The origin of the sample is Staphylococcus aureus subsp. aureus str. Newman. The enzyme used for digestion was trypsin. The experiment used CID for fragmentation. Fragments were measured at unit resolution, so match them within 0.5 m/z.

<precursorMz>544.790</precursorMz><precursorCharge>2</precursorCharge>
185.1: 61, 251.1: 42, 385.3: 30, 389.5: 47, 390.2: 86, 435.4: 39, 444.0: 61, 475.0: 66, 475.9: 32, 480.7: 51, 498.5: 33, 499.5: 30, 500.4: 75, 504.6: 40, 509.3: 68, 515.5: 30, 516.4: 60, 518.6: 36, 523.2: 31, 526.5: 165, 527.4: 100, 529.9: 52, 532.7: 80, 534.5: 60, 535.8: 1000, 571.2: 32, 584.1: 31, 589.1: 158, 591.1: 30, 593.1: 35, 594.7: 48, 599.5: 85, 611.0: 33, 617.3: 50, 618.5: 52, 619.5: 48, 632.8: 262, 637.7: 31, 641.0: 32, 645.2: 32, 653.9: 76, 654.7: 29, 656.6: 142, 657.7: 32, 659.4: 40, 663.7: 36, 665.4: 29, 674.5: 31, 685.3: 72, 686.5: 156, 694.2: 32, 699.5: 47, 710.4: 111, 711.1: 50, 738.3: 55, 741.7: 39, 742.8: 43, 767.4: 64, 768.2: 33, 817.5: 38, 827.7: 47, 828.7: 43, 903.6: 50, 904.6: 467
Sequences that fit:
#1 ALSMWMTLK[+8.0142] - firm, 98%
Modified residues: a heavy SILAC label on K9 | Explained intensity: 36% | Cleavages seen: 4 of 8 | From protein: NAD-specific glutamate dehydrogenase (gluD, Q99VD0) | Species: Staphylococcus aureus | Measured neutral mass: 1087.565 Da | Order not fixed by the main ion series: A1-L2, M6-K9
Annotated peaks:
185.1: b2
385.3: b4-H2O
500.4: y4
535.8: p-H2O(2+)
686.5: y5
817.5: y6
904.6: y7